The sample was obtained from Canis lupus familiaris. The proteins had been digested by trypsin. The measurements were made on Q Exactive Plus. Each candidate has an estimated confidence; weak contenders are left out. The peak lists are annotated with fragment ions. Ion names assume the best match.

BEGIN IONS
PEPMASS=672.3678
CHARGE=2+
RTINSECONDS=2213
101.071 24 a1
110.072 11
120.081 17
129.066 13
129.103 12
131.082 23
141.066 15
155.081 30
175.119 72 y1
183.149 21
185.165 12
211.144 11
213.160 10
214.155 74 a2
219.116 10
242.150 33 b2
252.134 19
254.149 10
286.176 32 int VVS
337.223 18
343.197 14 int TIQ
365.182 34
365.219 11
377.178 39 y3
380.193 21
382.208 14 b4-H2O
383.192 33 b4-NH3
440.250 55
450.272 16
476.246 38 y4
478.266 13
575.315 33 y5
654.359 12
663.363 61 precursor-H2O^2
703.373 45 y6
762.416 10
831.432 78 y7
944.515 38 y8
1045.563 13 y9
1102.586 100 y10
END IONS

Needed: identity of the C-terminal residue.
R, that is, arginine.

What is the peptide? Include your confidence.
QLGTIQQVVSDR
Match probability: 99%

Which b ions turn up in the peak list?
b2.

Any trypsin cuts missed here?
Zero missed sites.